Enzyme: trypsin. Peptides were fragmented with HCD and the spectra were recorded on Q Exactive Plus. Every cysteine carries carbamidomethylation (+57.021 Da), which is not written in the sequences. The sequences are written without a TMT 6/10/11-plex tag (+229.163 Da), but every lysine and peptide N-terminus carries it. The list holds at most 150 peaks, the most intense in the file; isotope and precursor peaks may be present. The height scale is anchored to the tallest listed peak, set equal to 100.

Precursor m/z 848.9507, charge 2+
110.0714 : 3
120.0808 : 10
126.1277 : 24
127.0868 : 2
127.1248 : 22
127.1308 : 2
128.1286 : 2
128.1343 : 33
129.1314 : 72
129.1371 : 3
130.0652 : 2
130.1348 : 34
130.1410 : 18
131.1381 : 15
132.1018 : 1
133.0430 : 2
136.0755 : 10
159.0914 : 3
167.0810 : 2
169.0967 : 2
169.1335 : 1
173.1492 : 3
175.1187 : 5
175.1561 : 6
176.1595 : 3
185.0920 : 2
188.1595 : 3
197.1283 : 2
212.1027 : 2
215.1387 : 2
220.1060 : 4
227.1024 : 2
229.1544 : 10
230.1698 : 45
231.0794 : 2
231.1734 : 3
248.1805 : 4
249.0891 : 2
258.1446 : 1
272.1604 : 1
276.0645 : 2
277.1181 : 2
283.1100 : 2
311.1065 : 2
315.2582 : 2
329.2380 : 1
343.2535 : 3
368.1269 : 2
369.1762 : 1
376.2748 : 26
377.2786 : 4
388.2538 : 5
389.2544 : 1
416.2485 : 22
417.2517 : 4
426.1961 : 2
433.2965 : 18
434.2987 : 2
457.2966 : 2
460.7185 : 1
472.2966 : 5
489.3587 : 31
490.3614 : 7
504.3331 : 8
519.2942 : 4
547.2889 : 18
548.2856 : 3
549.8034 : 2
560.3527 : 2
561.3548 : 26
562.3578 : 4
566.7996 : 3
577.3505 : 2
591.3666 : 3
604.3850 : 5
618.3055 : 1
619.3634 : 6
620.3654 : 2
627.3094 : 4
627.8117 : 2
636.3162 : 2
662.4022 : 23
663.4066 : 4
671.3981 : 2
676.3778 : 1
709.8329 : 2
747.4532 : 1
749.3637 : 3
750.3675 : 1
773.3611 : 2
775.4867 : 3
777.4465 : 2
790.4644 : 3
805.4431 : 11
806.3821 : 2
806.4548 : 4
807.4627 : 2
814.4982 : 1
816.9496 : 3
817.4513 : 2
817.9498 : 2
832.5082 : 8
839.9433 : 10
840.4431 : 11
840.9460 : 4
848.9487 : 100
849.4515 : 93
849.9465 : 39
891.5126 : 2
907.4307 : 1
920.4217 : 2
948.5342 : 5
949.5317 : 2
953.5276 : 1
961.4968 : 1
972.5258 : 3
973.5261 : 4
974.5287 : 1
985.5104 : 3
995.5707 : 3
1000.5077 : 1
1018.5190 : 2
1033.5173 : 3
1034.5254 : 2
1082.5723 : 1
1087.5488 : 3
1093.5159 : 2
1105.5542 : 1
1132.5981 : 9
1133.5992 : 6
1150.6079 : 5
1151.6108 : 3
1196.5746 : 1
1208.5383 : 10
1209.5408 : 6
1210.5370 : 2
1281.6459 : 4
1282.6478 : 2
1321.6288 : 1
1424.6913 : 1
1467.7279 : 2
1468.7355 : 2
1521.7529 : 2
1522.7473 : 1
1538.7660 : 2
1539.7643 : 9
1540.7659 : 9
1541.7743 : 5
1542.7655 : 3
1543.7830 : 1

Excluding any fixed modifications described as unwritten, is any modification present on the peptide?
Yes, this peptide carries oxidation on W3.

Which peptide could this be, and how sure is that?
1. WMW[+15.9949]GTWDLK, 0.99

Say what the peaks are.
{"376.2748": "y1", "489.3587": "y2", "604.3850": "y3", "790.4644": "y4", "891.5126": "y5", "948.5342": "y6", "1150.6079": "y7", "1281.6459": "y8", "416.2485": "b1", "547.2889": "b2", "749.3637": "b3", "806.3821": "b4", "907.4307": "b5", "1093.5159": "b6", "1208.5383": "b7", "1321.6288": "b8", "1132.5981": "y7-18", "566.7996": "y7-18^2+", "388.2538": "a1", "519.2942": "a2", "839.9433": "precursor-18^2+", "848.9487": "precursor^2+", "159.0914": "immonium W", "230.1698": "tag ion", "126.1277": "reporter", "127.1248": "reporter", "127.1308": "reporter", "128.1286": "reporter", "128.1343": "reporter", "129.1314": "reporter", "129.1371": "reporter", "130.1348": "reporter", "130.1410": "reporter", "131.1381": "reporter", "231.1734": "tag ion M+1", "377.2786": "y1 M+1", "389.2544": "a1 M+1", "417.2517": "b1 M+1", "490.3614": "y2 M+1", "750.3675": "b3 M+1", "840.4431": "precursor-18^2+ M+1", "840.9460": "precursor-18^2+ M+2", "849.4515": "precursor^2+ M+1", "849.9465": "precursor^2+ M+2", "949.5317": "y6 M+1", "1133.5992": "y7-18 M+1", "1151.6108": "y7 M+1", "1209.5408": "b7 M+1", "1210.5370": "b7 M+2", "1282.6478": "y8 M+1"}

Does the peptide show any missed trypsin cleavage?
Zero.